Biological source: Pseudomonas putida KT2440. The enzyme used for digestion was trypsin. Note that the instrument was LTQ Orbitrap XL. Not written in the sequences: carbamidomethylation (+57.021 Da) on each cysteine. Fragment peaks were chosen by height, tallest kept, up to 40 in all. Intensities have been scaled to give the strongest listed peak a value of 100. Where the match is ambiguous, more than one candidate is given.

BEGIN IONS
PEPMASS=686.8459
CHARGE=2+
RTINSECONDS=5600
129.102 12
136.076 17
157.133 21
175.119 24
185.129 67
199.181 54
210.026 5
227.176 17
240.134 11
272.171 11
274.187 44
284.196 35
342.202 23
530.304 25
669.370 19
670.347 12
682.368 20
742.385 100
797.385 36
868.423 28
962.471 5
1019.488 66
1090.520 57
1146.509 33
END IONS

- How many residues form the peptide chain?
  It has 12 residues.

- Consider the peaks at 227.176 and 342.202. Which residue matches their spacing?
  Gap: 115.026 | Match: aspartate (D) | Residue mass: 115.027

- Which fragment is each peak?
  136.076 immonium Y
175.119 y1
199.181 a2
227.176 b2
274.187 y2
342.202 b3
682.368 y6
797.385 y7
868.423 y8
1146.509 y10

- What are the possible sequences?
  1. ILDYAN[Deamidated]GVHDVR (confidence 98%)

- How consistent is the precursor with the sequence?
  The error is -0.8 ppm, given a calculated m/z of 686.8464.

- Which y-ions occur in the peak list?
  y1, y2, y6, y7, y8 and y10.

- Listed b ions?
  b2 and b3.